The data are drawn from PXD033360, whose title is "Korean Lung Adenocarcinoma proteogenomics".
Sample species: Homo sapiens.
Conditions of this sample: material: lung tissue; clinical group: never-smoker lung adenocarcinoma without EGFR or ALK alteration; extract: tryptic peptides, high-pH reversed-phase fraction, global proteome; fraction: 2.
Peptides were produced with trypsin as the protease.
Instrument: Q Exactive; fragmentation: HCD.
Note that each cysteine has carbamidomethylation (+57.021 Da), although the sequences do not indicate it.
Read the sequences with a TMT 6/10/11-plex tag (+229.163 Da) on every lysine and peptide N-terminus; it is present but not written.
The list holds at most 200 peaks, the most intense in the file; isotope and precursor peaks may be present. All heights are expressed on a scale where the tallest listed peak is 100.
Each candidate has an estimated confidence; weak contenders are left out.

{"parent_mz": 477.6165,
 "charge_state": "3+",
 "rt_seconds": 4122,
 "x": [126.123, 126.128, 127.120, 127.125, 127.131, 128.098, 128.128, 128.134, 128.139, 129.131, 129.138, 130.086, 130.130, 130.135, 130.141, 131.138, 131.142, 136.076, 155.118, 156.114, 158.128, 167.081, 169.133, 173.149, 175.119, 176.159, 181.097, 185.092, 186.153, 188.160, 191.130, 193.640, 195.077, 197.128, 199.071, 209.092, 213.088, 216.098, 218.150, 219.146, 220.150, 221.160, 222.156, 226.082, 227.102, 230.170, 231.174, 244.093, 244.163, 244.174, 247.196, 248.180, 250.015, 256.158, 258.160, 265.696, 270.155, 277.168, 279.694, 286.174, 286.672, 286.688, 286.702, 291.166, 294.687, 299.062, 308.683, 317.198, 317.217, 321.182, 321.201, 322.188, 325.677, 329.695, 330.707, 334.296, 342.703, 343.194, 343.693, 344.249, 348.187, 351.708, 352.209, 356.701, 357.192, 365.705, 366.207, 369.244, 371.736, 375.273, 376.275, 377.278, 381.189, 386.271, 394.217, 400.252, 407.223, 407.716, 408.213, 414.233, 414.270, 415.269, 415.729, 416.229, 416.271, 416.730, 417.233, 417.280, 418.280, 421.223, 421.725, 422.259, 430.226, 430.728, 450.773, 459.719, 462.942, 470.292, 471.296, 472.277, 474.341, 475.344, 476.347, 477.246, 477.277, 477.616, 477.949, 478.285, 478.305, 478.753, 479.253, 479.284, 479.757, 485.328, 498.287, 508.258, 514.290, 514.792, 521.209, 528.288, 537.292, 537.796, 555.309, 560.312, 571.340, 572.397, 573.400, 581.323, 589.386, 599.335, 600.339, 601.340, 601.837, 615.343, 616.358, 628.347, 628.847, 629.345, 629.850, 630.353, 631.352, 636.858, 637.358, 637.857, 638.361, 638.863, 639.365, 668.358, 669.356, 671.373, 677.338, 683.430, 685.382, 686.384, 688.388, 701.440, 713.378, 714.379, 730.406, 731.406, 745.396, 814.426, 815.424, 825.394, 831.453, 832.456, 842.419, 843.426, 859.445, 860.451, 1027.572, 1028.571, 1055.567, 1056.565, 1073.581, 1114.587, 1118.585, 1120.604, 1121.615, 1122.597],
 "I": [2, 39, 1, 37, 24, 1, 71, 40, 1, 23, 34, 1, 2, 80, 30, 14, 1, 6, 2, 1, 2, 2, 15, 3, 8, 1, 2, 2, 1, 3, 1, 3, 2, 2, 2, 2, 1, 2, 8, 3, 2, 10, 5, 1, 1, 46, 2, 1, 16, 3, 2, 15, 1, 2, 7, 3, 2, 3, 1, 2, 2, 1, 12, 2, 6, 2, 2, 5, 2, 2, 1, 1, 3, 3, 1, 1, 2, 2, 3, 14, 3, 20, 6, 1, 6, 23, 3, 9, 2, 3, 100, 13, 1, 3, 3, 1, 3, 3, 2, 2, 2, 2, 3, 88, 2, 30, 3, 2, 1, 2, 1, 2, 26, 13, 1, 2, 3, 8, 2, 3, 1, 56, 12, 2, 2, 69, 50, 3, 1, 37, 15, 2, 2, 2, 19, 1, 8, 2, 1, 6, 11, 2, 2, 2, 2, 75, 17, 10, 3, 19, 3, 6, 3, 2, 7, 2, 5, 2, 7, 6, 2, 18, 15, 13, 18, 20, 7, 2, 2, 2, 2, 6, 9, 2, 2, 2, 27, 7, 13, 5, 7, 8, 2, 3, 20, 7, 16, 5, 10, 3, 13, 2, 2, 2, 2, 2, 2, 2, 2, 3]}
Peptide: RETNEPVK - near certain
PTMs: only the fixed ones
Elemental formula: C56[13C]8H109N15[15N]2O19
Explained intensity: 64%
Cleavages seen: 7 of 7
Species: Homo sapiens
Precursor neutral mass: 1429.828 Da
Stretches of unproven order: none
Ions assigned:
ion	m/z
y1	376.275
reporter ion	130.135
y3	572.397
reporter ion	128.128
prec^3	477.616
y2	475.344
prec^3 iso1	477.949
intact tag	230.170
reporter ion	128.134
reporter ion	126.128
reporter ion	127.125
reporter ion	129.138
reporter ion	130.141
b4-NH3	713.378
b5^2	430.226
reporter ion	127.131
reporter ion	129.131
b4^2	365.705
a5	831.453
b3-NH3	599.335
b2-NH3	498.287
y3 iso1	573.400
b5-NH3	842.419
internal-PV-CO	169.133
reporter ion	131.138
y1 iso1	377.278
b5^2 iso1	430.728
b4	730.406
a7	1027.572
y3^2	286.702
y2 iso1	476.347
b5	859.445
y7-H2O^2	514.290
a5 iso1	832.456
b3	616.358
b2^2	258.160
b4-NH3 iso1	714.379
y4-H2O	683.430
b4-NH3^2	357.192
b7^2	528.288
b4 iso1	731.406
b5-NH3 iso1	843.426
prec^3 iso2	478.285
b3-NH3 iso1	600.339
b1^2	193.640
b5 iso1	860.451
b1	386.271
b4^2 iso1	366.207
b7	1055.567
internal-TN	216.098
y4	701.440
internal-EP-H2O	209.092
intact tag iso1	231.174
y7-H2O^2 iso1	514.792
b7 iso1	1056.565
a7 iso1	1028.571
b3^2	308.683
internal-PV	197.128
reporter ion	126.123
b5-H2O^2	421.223
reporter ion	130.130
b5-H2O^2 iso1	421.725
reporter ion	131.142
internal-EP	227.102
b4-H2O^2	356.701
internal-NE-H2O	226.082
internal-NE	244.093
reporter ion	127.120
reporter ion	128.139